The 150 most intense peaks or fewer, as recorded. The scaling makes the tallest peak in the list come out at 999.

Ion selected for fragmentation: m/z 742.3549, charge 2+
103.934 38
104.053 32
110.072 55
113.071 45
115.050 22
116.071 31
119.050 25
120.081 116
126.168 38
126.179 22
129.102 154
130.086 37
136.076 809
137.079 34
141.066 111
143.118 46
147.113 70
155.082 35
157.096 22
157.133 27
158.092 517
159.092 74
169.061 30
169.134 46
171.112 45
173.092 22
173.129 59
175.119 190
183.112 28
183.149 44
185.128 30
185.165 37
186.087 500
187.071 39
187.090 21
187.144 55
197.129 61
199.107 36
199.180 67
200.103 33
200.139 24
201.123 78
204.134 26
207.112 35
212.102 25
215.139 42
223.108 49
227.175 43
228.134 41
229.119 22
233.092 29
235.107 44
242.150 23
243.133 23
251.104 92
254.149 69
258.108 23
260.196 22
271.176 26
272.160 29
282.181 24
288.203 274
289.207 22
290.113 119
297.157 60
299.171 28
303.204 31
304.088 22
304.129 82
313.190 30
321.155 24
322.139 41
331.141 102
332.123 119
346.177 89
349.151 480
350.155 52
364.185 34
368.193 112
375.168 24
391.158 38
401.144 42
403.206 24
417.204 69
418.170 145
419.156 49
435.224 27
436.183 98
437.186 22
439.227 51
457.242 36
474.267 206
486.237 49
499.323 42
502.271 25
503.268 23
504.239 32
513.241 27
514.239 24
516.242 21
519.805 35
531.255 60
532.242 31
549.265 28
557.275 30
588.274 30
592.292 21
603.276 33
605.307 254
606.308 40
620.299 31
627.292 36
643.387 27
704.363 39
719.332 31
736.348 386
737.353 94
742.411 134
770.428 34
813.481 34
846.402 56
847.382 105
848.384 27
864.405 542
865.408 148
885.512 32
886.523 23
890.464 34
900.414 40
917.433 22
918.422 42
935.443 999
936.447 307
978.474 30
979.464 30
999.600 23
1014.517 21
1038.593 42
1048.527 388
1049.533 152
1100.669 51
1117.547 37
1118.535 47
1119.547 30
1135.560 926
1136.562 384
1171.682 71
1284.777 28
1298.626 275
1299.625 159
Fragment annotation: 935.443: y8; 1135.560: y10; 136.076: Y immonium; 864.405: y7; 158.092: a2; 186.087: b2; 349.151: b3; 1048.527: y9; 736.348: y6; 1136.562: y10 M+1; 936.447: y8 M+1; 1298.626: y11; 288.203: y2; 605.307: y5; 474.267: y4; 175.119: y1; 1299.625: y11 M+1; 1049.533: y9 M+1; 865.408: y7 M+1; 418.170: b4-H2O; 332.123: b3-NH3; 847.382: y7-NH3; 331.141: b3-H2O; 436.183: b4; 737.353: y6 M+1; 251.104: int(YS); 346.177: int(YSL-H2O); 304.129: int(AYS-H2O); 201.123: int(SL); 254.149: int(SLA-H2O); 531.255: b5-H2O; 173.129: int(SL-CO); 846.402: y7-H2O; 350.155: b3 M+1; 223.108: int(YS-CO); 419.156: b4-NH3; 1118.535: y10-NH3; 235.107: int(AY); 215.139: int(EL-CO); 918.422: y8-NH3; 322.139: int(AYS); 606.308: y5 M+1; 187.071: int(GE); 1117.547: y10-H2O; 457.242: y4-NH3; 207.112: int(AY-CO); 364.185: int(YSL); 137.079: Y immonium M+1; 200.103: int(AQ); 603.276: b6-NH3; 104.053: M immonium; 620.299: b6; 532.242: b5-NH3; 313.190: int(LAQ); 185.128: int(LA); 1119.547: y10-NH3 M+1; 169.061: b2-NH3; 233.092: int(YS-H2O); 272.160: int(SLA); 183.112: int(SL-H2O); 549.265: b5; 157.133: int(LA-CO); 435.224: int(AYSL); 848.384: y7-NH3 M+1; 271.176: y2-NH3; 321.155: a3; 243.133: int(EL); 917.433: y8-H2O; 289.207: y2 M+1; 437.186: b4 M+1; 187.090: b2 M+1
Proposed sequence: NAYSLAQMMGELR (secure)
Modified residues: none
Calculated mass: 1482.6959 Da
Explained intensity: 76%
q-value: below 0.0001
Precursor neutral mass: 1482.695 Da

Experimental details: The origin of the sample is Maribacter sp. MAR_2009_72. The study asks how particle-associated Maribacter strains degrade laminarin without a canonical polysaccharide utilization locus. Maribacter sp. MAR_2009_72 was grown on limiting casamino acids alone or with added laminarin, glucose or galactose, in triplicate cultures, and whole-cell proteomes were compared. Sample details: strain: MAR_2009_72 (DSM 29384); material: cells; medium: HaHa_100V with 0.3 g/L casamino acids; treatment: galactose; dose: 2 g/L; time: harvest at OD600 0.25. Proteolysis was carried out with trypsin. Instrument = Q Exactive HF; fragmentation = HCD.